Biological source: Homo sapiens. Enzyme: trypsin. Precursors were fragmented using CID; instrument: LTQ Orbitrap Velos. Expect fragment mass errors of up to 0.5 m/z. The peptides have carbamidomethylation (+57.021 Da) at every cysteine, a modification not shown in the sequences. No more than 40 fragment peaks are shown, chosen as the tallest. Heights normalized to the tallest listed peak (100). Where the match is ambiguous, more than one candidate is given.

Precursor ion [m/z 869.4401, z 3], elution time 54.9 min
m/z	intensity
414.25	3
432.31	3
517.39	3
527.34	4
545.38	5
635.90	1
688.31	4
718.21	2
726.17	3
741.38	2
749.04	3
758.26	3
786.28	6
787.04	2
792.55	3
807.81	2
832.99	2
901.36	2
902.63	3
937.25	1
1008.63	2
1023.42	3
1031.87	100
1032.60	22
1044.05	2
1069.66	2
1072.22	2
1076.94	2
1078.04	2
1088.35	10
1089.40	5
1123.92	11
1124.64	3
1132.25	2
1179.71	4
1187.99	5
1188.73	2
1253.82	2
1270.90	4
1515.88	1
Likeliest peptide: TMQALPYSTVGNSNNYLHLS[Formyl]VLR
How sure: 15%
Close rivals: TMQALPYSTVGNS[Formyl]NNYLHLSVLR, 15%
The doubt is over which residue is modified.
Precursor neutral mass: 2605.298 Da
Peak assignments (first sequence): b4-H2O = 414.25; b4 = 432.31; b5-H2O = 527.34; b5 = 545.38; y18+++ = 688.31; y13-H2O++ = 749.04; y13++ = 758.26; y16++ = 901.36; y18++ = 1031.87; y19++ = 1088.35; y20++ = 1123.92; y9-H2O = 1124.64; y21++ = 1187.99